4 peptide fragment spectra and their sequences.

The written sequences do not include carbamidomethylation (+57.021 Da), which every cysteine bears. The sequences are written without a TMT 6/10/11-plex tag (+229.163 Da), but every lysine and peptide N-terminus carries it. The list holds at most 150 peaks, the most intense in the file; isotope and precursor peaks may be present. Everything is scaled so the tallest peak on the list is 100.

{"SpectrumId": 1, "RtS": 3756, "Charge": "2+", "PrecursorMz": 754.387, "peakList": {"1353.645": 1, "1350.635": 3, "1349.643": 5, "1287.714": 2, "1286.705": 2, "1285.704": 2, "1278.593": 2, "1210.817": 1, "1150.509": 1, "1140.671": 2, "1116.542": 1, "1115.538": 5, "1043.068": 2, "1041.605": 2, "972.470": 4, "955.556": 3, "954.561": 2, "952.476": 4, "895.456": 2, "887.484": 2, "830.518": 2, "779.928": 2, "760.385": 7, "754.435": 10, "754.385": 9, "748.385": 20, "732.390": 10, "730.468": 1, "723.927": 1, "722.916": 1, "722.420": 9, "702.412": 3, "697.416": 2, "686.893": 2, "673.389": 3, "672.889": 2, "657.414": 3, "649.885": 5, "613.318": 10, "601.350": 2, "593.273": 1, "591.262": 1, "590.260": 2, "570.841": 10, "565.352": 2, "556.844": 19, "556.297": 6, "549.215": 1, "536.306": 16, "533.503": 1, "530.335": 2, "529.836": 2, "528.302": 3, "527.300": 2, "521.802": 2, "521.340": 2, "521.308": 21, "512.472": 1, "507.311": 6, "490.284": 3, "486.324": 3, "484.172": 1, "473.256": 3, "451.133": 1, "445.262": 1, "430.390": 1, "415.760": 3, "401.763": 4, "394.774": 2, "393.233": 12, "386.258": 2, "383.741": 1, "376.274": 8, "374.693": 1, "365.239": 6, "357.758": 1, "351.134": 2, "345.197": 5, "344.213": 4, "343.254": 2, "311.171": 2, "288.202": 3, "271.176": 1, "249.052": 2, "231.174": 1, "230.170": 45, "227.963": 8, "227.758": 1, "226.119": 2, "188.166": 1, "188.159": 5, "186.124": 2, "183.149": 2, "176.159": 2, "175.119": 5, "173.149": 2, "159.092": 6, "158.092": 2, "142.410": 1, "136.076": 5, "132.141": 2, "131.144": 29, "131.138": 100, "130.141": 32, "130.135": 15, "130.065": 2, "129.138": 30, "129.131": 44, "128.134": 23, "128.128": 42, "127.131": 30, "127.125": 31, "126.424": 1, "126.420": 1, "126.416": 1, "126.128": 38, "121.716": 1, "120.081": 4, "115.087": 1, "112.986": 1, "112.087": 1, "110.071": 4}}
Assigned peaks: 376.274: y1, 536.306: y2, 748.385: y4, 374.693: y4(2+), 895.456: y5, 952.476: y6, 1115.538: y7, 393.233: b1, 556.297: b2, 613.318: b3, 760.385: b4, 972.470: b6, 365.239: a1, 528.302: a2, 732.390: a4, 754.385: precursor(2+), 120.081: imm. F, 136.076: imm. Y, 230.170: tag ion, 126.128: reporter ion, 127.125: reporter ion, 127.131: reporter ion, 128.128: reporter ion, 128.134: reporter ion, 129.131: reporter ion, 129.138: reporter ion, 130.135: reporter ion, 130.141: reporter ion, 131.138: reporter ion, 131.144: reporter ion, 132.141: reporter ion M+1, 231.174: tag ion M+1, 1116.542: y7 M+1
Best match: YYGFPDCK, 99%
Formula: C65[13C]8H104N12[15N]2O18S
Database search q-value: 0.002

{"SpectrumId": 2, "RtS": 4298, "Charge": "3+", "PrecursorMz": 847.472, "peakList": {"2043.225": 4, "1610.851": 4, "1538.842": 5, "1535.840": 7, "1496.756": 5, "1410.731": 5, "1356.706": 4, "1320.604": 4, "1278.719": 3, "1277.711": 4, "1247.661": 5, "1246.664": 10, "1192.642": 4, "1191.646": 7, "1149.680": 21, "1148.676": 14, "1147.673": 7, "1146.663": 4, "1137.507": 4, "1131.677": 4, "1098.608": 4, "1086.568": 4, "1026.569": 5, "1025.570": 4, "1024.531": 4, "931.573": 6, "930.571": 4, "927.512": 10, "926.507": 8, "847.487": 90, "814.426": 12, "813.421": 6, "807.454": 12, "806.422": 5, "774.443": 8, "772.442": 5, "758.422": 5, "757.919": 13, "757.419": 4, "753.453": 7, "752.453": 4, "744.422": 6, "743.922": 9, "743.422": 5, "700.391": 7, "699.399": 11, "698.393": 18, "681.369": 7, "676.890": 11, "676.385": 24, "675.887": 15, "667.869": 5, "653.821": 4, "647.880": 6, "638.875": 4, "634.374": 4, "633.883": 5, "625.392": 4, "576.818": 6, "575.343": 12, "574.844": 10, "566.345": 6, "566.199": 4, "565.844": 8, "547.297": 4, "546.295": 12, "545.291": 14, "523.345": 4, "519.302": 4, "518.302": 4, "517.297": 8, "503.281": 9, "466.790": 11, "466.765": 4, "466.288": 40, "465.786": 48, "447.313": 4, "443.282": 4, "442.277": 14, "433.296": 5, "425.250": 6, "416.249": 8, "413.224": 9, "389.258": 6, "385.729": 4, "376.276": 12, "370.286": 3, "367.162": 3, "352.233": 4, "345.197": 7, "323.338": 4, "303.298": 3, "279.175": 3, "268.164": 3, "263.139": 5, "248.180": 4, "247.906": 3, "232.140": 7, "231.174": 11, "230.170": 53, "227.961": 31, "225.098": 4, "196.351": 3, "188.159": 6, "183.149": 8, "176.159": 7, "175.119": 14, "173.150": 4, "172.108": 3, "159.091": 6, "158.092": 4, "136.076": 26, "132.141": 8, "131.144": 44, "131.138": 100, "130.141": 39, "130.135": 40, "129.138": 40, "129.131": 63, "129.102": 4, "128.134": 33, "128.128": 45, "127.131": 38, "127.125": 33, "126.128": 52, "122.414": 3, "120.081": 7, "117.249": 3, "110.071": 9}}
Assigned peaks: 175.119: y1, 232.140: y2, 442.277: y4, 698.393: y6, 813.421: y7, 926.507: y8, 1025.570: y9, 345.197: b1, 930.571: b4, 465.786: b4(2+), 565.844: b6(2+), 675.887: b8(2+), 757.419: b9(2+), 158.092: y1-17, 425.250: y4-17, 681.369: y6-17, 268.164: int. PIG, 136.076: imm. Y, 230.170: tag ion, 126.128: reporter ion, 127.125: reporter ion, 127.131: reporter ion, 128.128: reporter ion, 128.134: reporter ion, 129.131: reporter ion, 129.138: reporter ion, 130.135: reporter ion, 130.141: reporter ion, 131.138: reporter ion, 131.144: reporter ion, 132.141: reporter ion M+1, 231.174: tag ion M+1, 443.282: y4 M+1, 466.288: b4(2+) M+1, 466.790: b4(2+) M+2, 566.345: b6(2+) M+1, 676.385: b8(2+) M+1, 676.890: b8(2+) M+2, 699.399: y6 M+1, 757.919: b9(2+) M+1, 758.422: b9(2+) M+2, 814.426: y7 M+1, 927.512: y8 M+1, 931.573: b4 M+1, 1026.569: y9 M+1
Best match: DKLDISYGYVIDQQPIGR via the M+2 peak, 99%
Formula: C109[13C]8H186N26[15N]2O34
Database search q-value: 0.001
Protein match: G protein-coupled receptor kinase 2 (Gprk2, P32866)

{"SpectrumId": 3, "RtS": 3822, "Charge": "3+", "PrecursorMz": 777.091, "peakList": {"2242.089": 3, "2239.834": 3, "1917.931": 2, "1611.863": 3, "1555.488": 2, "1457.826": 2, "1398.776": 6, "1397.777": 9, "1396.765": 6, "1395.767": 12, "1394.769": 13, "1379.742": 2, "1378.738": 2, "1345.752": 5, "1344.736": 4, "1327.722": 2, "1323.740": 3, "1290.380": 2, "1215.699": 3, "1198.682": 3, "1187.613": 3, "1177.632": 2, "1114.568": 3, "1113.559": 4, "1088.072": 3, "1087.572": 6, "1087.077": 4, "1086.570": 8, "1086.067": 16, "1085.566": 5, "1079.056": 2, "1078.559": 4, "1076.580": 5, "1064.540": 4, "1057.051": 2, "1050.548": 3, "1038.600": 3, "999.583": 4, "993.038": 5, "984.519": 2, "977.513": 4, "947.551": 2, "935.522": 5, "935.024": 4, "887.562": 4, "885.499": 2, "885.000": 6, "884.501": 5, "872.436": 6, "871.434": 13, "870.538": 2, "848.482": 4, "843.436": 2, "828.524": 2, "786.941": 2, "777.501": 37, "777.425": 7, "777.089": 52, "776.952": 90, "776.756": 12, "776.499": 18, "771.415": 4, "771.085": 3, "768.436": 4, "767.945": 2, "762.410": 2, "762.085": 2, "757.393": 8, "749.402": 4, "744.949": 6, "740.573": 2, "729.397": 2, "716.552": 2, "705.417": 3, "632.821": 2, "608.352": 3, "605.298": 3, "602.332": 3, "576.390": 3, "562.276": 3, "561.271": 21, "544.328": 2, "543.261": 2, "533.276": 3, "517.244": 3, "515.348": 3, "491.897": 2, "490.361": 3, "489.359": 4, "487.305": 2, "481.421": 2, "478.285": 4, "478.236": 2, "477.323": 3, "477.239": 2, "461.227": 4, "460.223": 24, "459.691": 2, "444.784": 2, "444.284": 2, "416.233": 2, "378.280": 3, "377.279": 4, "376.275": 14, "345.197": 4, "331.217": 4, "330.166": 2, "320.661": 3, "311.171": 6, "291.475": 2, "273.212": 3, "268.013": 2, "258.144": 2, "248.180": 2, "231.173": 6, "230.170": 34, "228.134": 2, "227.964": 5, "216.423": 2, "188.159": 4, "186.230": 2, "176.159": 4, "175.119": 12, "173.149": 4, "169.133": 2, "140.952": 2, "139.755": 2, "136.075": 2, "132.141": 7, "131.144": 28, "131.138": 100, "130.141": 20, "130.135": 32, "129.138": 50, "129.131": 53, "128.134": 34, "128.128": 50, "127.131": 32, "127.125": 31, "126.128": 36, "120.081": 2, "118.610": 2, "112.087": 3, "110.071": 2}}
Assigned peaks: 175.119: y1, 887.562: y5, 444.284: y5(2+), 544.328: y7(2+), 1215.699: y8, 608.352: y8(2+), 1344.736: y9, 1457.826: y10, 884.501: y13(2+), 935.024: y14(2+), 345.197: b1, 460.223: b2, 561.271: b3, 757.393: b5, 871.434: b6, 984.519: b7, 1113.559: b8, 515.348: y2-17, 870.538: y5-17, 999.583: y6-17, 1198.682: y8-17, 1327.722: y9-17, 543.261: b3-18, 533.276: a3, 729.397: a5, 843.436: a6, 1085.566: a8, 771.085: precursor-17(3+), 776.756: precursor(3+), 311.171: int. PVN, 112.087: imm. R-17, 230.170: tag ion, 126.128: reporter ion, 127.125: reporter ion, 127.131: reporter ion, 128.128: reporter ion, 128.134: reporter ion, 129.131: reporter ion, 129.138: reporter ion, 130.135: reporter ion, 130.141: reporter ion, 131.138: reporter ion, 131.144: reporter ion, 132.141: reporter ion M+1, 231.173: tag ion M+1, 444.784: y5(2+) M+1, 461.227: b2 M+1, 562.276: b3 M+1, 771.415: precursor-17(3+) M+1, 777.089: precursor(3+) M+1, 777.425: precursor(3+) M+2, 872.436: b6 M+1, 885.000: y13(2+) M+1, 885.499: y13(2+) M+2, 935.522: y14(2+) M+1, 1086.570: a8 M+1, 1087.572: a8 M+2, 1114.568: b8 M+1
Best match: DDTPVNLEQAENQLKR via the M+1 peak, 99%
Formula: C93[13C]8H168N26[15N]2O34
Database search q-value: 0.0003

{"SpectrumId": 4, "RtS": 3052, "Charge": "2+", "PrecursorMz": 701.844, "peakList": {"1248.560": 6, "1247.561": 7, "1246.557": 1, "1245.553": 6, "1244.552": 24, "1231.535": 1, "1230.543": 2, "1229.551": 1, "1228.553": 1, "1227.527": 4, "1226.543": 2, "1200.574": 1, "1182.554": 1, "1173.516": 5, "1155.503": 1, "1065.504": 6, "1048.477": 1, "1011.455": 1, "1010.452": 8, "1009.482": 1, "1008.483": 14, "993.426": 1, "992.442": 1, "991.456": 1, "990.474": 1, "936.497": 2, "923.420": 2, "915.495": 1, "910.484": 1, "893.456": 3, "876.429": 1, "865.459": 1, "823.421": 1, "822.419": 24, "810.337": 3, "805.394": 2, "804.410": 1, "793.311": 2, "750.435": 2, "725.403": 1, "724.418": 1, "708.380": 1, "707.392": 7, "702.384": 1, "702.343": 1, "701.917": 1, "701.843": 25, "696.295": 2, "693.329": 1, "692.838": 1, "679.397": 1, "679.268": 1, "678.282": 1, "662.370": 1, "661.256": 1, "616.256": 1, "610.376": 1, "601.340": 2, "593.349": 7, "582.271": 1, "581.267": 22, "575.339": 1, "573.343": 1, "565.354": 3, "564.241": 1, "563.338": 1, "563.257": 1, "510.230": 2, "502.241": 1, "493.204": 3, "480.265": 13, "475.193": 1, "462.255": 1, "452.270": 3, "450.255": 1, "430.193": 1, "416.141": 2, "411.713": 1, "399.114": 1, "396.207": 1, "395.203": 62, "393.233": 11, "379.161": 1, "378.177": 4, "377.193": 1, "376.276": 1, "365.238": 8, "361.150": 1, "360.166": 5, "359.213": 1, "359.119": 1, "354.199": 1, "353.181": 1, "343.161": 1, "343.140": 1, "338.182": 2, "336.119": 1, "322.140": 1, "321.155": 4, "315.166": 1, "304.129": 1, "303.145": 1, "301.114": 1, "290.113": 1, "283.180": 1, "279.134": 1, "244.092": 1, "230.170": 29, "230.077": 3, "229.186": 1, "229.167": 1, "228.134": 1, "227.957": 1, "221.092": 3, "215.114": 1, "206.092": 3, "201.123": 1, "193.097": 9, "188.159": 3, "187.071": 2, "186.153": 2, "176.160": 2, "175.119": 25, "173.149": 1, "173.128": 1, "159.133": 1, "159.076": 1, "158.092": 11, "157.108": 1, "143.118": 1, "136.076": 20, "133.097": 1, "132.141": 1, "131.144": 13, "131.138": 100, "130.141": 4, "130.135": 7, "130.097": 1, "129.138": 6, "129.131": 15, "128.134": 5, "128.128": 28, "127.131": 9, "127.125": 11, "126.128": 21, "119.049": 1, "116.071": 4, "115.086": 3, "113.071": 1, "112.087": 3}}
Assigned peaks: 175.119: y1, 338.182: y2, 395.203: y3, 510.230: y4, 581.267: y5, 696.295: y6, 810.337: y7, 923.420: y8, 1010.452: y9, 393.233: b1, 480.265: b2, 593.349: b3, 707.392: b4, 822.419: b5, 893.456: b6, 1008.483: b7, 1065.504: b8, 157.108: y1-18, 158.092: y1-17, 321.155: y2-17, 377.193: y3-18, 378.177: y3-17, 493.204: y4-17, 563.257: y5-18, 564.241: y5-17, 678.282: y6-18, 679.268: y6-17, 793.311: y7-17, 992.442: y9-18, 993.426: y9-17, 462.255: b2-18, 575.339: b3-18, 804.410: b5-18, 805.394: b5-17, 876.429: b6-17, 990.474: b7-18, 991.456: b7-17, 1048.477: b8-17, 365.238: a1, 452.270: a2, 565.354: a3, 679.397: a4, 865.459: a6, 692.838: precursor-18(2+), 693.329: precursor-17(2+), 701.843: precursor(2+), 159.076: int. DA-28, 173.128: int. SL-28, 187.071: int. DA, 193.097: int. GY-28, 201.123: int. SL, 221.092: int. GY, 228.134: int. LN, 230.077: int. ND, 244.092: int. ADG, 301.114: int. NDA, 315.166: int. SLN, 336.119: int. DGY, 343.161: int. LND, 359.119: int. DADG, 416.141: int. NDAD, 430.193: int. SLND, 112.087: imm. R-17, 136.076: imm. Y, 230.170: tag ion, 126.128: reporter ion, 127.125: reporter ion, 127.131: reporter ion, 128.128: reporter ion, 128.134: reporter ion, 129.131: reporter ion, 129.138: reporter ion, 130.135: reporter ion, 130.141: reporter ion, 131.138: reporter ion, 131.144: reporter ion, 132.141: reporter ion M+1, 396.207: y3 M+1, 582.271: y5 M+1, 702.343: precursor(2+) M+1, 823.421: b5 M+1, 1009.482: b7 M+1, 1011.455: y9 M+1
Best match: YSLNDADGYR, 99%
Formula: C58[13C]4H92N15[15N]O21
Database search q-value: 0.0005
Protein match: RE04513p (Ccp84Ag, Q8MRD2)

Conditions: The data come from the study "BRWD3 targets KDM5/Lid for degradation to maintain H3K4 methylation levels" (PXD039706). The sample under study is from Drosophila melanogaster. Proteolysis: trypsin. Fragment spectra were generated by HCD and measured on Orbitrap Fusion.